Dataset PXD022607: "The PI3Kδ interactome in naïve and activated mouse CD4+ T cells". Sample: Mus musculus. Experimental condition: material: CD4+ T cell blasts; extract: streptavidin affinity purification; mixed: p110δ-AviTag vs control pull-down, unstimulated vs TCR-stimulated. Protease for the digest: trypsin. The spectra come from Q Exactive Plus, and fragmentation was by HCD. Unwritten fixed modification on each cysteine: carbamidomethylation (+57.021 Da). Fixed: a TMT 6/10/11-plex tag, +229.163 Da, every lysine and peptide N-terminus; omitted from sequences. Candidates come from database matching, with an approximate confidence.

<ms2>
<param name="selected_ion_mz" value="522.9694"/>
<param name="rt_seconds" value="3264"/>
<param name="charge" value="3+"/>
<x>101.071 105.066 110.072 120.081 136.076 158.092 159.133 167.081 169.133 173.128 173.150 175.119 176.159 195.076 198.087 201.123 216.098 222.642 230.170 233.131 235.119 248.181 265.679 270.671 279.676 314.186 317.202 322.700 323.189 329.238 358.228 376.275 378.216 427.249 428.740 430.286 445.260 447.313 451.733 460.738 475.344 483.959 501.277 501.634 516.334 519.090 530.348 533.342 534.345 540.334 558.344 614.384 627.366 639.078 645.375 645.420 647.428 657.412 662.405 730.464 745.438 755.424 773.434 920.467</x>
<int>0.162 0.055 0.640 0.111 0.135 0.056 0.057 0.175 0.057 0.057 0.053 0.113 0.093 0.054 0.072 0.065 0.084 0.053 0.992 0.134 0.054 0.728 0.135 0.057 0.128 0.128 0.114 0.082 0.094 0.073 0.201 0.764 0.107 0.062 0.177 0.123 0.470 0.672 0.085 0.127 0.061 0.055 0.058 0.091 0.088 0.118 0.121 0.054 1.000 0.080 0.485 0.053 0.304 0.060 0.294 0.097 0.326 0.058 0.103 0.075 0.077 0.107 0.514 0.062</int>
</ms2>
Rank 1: QSLSQM(+15.99)LSAK
Probability correct: 99%
Lower-ranked matches: nothing close
PTMs: oxidation on M6
Formula: C61[13C]8H121N15[15N]2O21S
Monoisotopic mass: 1565.8853 Da
Error: +0.7 ppm
Intensity explained: 62%
Protein's organism: Mus musculus
Precursor neutral mass: 1565.886 Da
Order not fixed by the main ion series: none
Peaks accounted for: immonium Q 101.071, internal SL-CO 173.128, internal SQ-H2O 198.087, internal SL 201.123, internal SQ 216.098, intact tag 230.170, b_1 358.228, y_1 376.275, b_2-H2O 427.249, y_2-NH3 430.286, b_2 445.260, y_2 447.313, precursor-CH4SO^3+ 501.634, y_3-H2O 516.334, a_3 530.348, y_3 534.345, b_3-H2O 540.334, b_3 558.344, b_4-H2O 627.366, b_4 645.375, y_4 647.428, y_5-CH4SO 730.464, a_5 745.438, b_5-H2O 755.424, b_5 773.434, b_6 920.467